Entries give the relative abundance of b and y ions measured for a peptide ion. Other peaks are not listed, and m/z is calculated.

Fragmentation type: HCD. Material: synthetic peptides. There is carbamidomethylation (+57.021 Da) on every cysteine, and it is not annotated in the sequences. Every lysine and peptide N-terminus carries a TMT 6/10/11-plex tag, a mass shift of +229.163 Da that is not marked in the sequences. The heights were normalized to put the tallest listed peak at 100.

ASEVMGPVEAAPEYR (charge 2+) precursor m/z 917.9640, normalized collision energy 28
[175.119,40] y1+
[301.207,62] b1+
[338.182,100] y2+
[388.239,30] b2+
[517.282,62] b3+
[564.278,38] y4+
[616.350,92] b4+
[706.352,74] y6+
[747.391,96] b5+
[804.412,53] b6+
[1000.534,21] b8+
[1031.516,51] y9+
[1088.537,77] y10+
[1129.576,49] b9+
[1200.613,21] b10+
[1219.578,72] y11+
[1271.650,49] b11+
[1318.646,34] y12+
[1497.746,34] b13+
[1534.721,23] y14+

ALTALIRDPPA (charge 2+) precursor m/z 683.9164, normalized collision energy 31
[187.108,3] y2+
[284.160,18] y3+
[301.207,7] b1+
[399.187,1] y4+
[414.291,5] b2+
[484.826,6] b7++
[515.339,2] b3+
[542.340,100] b8++
[555.289,1] y5+
[586.376,3] b4+
[590.866,2] b9++
[639.393,1] b10++
[668.373,1] y6+
[699.460,4] b5+
[781.457,1] y7+
[812.544,1] b6+
[852.494,2] y8+
[953.541,3] y9+
[1066.625,6] y10+
[1083.672,5] b8+

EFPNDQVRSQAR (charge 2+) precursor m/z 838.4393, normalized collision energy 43
[175.119,36] y1+
[246.156,6] y2+
[359.213,100] b1+
[374.215,5] y3+
[422.741,10] y7++
[461.247,14] y4+
[506.281,45] b2+
[585.802,7] y10++
[608.320,3] b8++
[659.337,11] y11++
[717.377,9] b4+
[751.383,3] b11++
[832.404,33] b5+
[844.475,10] y7+
[960.462,12] b6+
[1059.531,4] b7+

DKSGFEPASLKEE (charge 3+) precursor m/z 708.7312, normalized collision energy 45
[148.060,3] y1+
[345.197,71] b1+
[351.731,14] b2++
[395.247,22] b3++
[423.758,71] b4++
[497.292,64] b5++
[501.787,1] y7++
[561.813,100] b6++
[610.340,49] b7++
[634.361,63] y3+
[645.858,27] b8++
[689.374,21] b9++
[702.455,10] b2+
[745.916,2] b10++
[747.445,23] y4+
[789.487,8] b3+
[834.477,43] y5+
[846.509,17] b4+
[890.498,4] y12++
[905.514,23] y6+
[993.577,16] b5+
[1002.567,50] y7+
[1122.620,22] b6+
[1131.609,5] y8+
[1219.672,3] b7+
[1290.709,3] b8+
[1335.699,2] y10+

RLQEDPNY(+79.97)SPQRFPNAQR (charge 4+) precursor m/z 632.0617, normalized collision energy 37
[175.119,9] y1+
[193.639,2] b1++
[293.159,1] y5++
[314.211,1] b3++
[366.693,1] y6++
[374.215,2] y3+
[378.732,5] b4++
[436.245,100] b5++
[444.744,2] y7++
[484.772,2] b6++
[488.258,1] y4+
[499.355,2] b2+
[508.773,1] y8++
[541.793,10] b7++
[552.254,6] y13+++
[557.299,7] y9++
[585.310,14] y5+
[598.623,5] b12+++
[600.815,6] y10++
[647.645,2] b13+++
[663.308,5] b8++
[706.824,5] b9++
[718.011,4] b15+++
[722.330,4] y11++
[732.379,8] y6+
[741.690,2] b16+++
[784.376,2] b17+++
[819.380,7] b11++
[827.878,39] y13++
[871.484,7] b5+
[885.391,1] y14++

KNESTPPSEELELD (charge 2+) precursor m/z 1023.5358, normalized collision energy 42
[134.045,18] y1+
[247.129,21] y2+
[587.428,74] b1+
[606.853,9] b7++
[650.369,41] b8++
[701.471,36] b2+
[714.890,55] b9++
[779.412,48] b10++
[830.514,86] b3+
[835.954,5] b11++
[917.546,100] b4+
[1018.593,95] b5+
[1028.478,5] y9+
[1299.731,5] b8+
[1557.816,3] b10+

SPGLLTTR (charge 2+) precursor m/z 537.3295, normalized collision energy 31
[175.119,51] y1+
[276.167,5] y2+
[317.202,77] b1+
[377.214,3] y3+
[379.232,4] y7++
[471.276,8] b3+
[490.298,4] y4+
[584.361,42] b4+
[603.382,2] y5+
[660.404,5] y6+
[697.445,45] b5+
[757.457,100] y7+
[798.492,26] b6+
[899.540,18] b7+

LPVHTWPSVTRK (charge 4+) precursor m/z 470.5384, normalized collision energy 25
[338.721,36] b4++
[343.254,9] b1+
[366.750,2] y4++
[376.276,15] y1+
[389.245,30] b5++
[401.906,1] y8+++
[410.266,1] y5++
[440.307,2] b2+
[447.593,17] y9+++
[458.793,79] y6++
[482.284,9] b6++
[501.959,6] b11+++
[512.966,3] y11+++
[539.375,49] b3+
[551.832,45] y7++
[574.327,2] b8++
[602.356,100] y8++
[670.885,8] y9++
[676.434,6] b4+
[777.482,2] b5+
[916.578,2] y6+

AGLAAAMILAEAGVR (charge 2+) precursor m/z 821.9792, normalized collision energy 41
[175.119,81] y1+
[274.187,7] y2+
[301.207,56] b1+
[331.209,15] y3+
[358.229,90] b2+
[402.246,100] y4+
[471.313,69] b3+
[531.289,8] y5+
[542.350,56] b4+
[602.326,11] y6+
[613.387,45] b5+
[684.424,73] b6+
[715.410,13] y7+
[815.465,73] b7+
[828.494,9] y8+
[928.549,28] b8+
[959.534,11] y9+
[1030.571,16] y10+
[1041.633,10] b9+
[1101.609,18] y11+
[1112.670,5] b10+
[1172.646,21] y12+
[1241.713,3] b11+
[1285.730,5] y13+
[1342.751,14] y14+
[1468.839,2] b14+

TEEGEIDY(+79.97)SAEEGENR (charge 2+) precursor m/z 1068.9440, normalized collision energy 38
[175.119,60] y1+
[289.162,77] y2+
[331.218,56] b1+
[418.204,11] y3+
[460.260,75] b2+
[475.226,100] y4+
[589.303,63] b3+
[604.269,53] y5+
[646.325,27] b4+
[733.311,14] y6+
[775.367,88] b5+
[804.348,15] y7+
[888.451,38] b6+
[891.380,17] y8+
[1003.478,94] b7+
[1134.410,52] y9+
[1246.508,14] b8+
[1249.437,12] y10+
[1333.540,5] b9+
[1362.521,12] y11+
[1404.577,7] b10+
[1533.620,9] b11+
[1548.585,15] y13+
[1662.662,7] b12+
[1677.628,3] y14+
[1806.670,3] y15+
[1962.769,4] b15+

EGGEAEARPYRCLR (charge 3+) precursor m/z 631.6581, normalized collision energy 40
[175.119,100] y1+
[288.203,13] y2+
[359.213,30] b1+
[416.234,6] b2+
[432.729,10] y6++
[448.234,15] y3+
[473.256,29] b3+
[515.262,31] b8++
[546.298,42] y8++
[602.298,85] b4+
[646.338,23] y10++
[673.335,64] b5+
[767.881,17] y13++
[802.378,89] b6+
[803.386,27] b12++
[859.928,44] b13++
[864.451,27] y6+
[873.415,27] b7+

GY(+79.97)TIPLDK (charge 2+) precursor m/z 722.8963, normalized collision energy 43
[287.192,24] b1+
[376.276,100] y1+
[491.303,20] y2+
[530.221,29] b2+
[604.387,7] y3+
[631.269,54] b3+
[701.440,79] y4+
[744.353,32] b4+
[814.524,5] y5+
[841.406,2] b5+
[915.571,2] y6+
[954.490,3] b6+
[1069.517,8] b7+

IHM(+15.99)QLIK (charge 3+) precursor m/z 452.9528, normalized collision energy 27
[240.660,12] b2++
[245.184,3] y2++
[314.178,29] b3++
[343.254,9] b1+
[365.755,1] y4++
[376.276,66] y1+
[378.207,99] b4++
[434.749,50] b5++
[439.273,9] y5++
[480.313,45] b2+
[489.360,100] y2+
[491.291,5] b6++
[507.802,1] y6++
[602.444,37] y3+
[627.349,8] b3+
[730.502,9] y4+
[755.407,3] b4+